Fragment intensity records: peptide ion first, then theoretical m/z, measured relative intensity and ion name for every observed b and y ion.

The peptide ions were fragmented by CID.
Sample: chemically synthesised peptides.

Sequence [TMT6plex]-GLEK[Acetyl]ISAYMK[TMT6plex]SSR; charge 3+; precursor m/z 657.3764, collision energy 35
262.151 (3) y2
287.192 (10) b1
349.183 (8) y3
350.216 (19) b4²⁺
353.724 (3) y4²⁺
400.276 (20) b2
406.758 (4) b5²⁺
419.244 (6) y5²⁺
450.274 (9) b6²⁺
485.792 (7) b7²⁺
500.776 (24) y6²⁺
529.318 (46) b3
536.295 (16) y7²⁺
567.324 (2) b8²⁺
579.811 (28) y8²⁺
632.844 (2) b9²⁺
636.353 (37) y9²⁺
699.424 (77) b4
706.441 (13) y4
721.405 (66) y10²⁺
785.927 (33) y11²⁺
811.473 (46) b10²⁺
812.508 (38) b5
837.481 (19) y5
842.469 (23) y12²⁺
854.989 (27) b11²⁺
898.505 (100) b12²⁺
899.540 (55) b6
970.577 (21) b7
1000.545 (23) y6
1071.582 (10) y7
1133.640 (8) b8
1158.614 (32) y8
1264.681 (4) b9
1271.698 (9) y9
1441.803 (2) y10

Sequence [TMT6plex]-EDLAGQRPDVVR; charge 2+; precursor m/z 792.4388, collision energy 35
274.187 (2) y2
359.213 (13) b1
371.222 (1) y6²⁺
373.256 (72) y3
474.240 (63) b2
500.275 (5) b7²⁺
555.823 (100) y10²⁺
585.336 (27) y5
587.324 (12) b3
606.315 (28) b9²⁺
613.336 (44) y11²⁺
655.849 (7) b10²⁺
658.361 (9) b4
705.383 (24) b11²⁺
715.382 (46) b5
741.437 (6) y6
843.441 (5) b6
869.495 (2) y7
926.517 (5) y8
997.554 (4) y9
999.542 (18) b7
1096.595 (2) b8
1110.638 (41) y10
1211.622 (93) b9
1225.665 (9) y11
1310.690 (5) b10
1409.759 (33) b11

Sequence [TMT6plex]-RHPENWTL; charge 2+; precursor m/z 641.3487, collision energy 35
233.150 (4) y2
375.216 (38) b4²⁺
386.271 (38) b1
419.229 (3) y3
432.238 (65) b5²⁺
448.717 (3) y7²⁺
523.330 (38) b2
525.278 (71) b6²⁺
533.272 (12) y4
575.801 (100) b7²⁺
620.383 (51) b3
662.314 (1) y5
749.426 (23) b4
759.367 (29) y6
863.469 (12) b5
896.426 (13) y7
1049.548 (7) b6

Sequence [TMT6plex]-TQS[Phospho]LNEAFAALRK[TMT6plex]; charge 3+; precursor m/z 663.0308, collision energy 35
331.218 (2) b1
376.276 (4) y1
394.271 (1) y5²⁺
459.276 (3) b2
467.805 (2) y6²⁺
503.324 (6) y7²⁺
567.845 (3) y8²⁺
624.867 (100) y9²⁺
645.461 (1) y3
681.409 (28) y10²⁺
716.498 (7) y4
764.908 (2) y11²⁺
806.408 (2) b12²⁺
853.402 (1) b5
982.444 (2) b6
1053.482 (1) b7

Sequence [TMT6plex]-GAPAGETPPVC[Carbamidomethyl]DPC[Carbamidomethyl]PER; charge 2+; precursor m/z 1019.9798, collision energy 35
358.229 (5) b2
401.214 (2) y3
526.319 (3) b4
583.340 (2) b5
658.298 (100) y5
712.383 (13) b6
813.430 (18) b7
841.369 (1) y15²⁺
933.355 (1) y7
1106.604 (3) b10
1129.476 (2) y9
1226.529 (17) y10
1266.635 (2) b11
1327.577 (6) y11
1381.662 (73) b12
1513.641 (2) y13
1638.745 (1) b14
1681.731 (8) y15
1864.841 (1) b16

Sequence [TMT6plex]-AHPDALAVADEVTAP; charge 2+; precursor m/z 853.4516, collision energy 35
438.266 (5) b2
453.256 (7) b7²⁺
502.790 (9) b8²⁺
538.309 (7) b9²⁺
595.822 (21) b10²⁺
660.343 (51) b11²⁺
709.878 (100) b12²⁺
760.401 (42) b13²⁺
795.920 (67) b14²⁺
834.467 (5) b6
905.504 (7) b7
1004.573 (12) b8
1075.610 (5) b9
1190.637 (5) b10
1418.748 (2) b12

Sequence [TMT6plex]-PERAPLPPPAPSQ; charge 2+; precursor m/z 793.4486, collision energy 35
234.108 (1) y2
331.161 (15) y3
402.198 (1) y4
447.274 (1) b6²⁺
456.266 (6) b2
495.800 (8) b7²⁺
499.251 (9) y5
544.327 (20) b8²⁺
592.853 (14) b9²⁺
596.304 (31) y6
612.367 (8) b3
628.372 (50) b10²⁺
676.898 (7) b11²⁺
683.404 (6) b4
693.357 (86) y7
720.414 (26) b12²⁺
780.457 (2) b5
893.541 (100) b6
903.493 (3) y9
974.531 (3) y10
990.593 (14) b7
1087.646 (4) b8
1130.632 (7) y11
1255.736 (40) b10
1259.674 (1) y12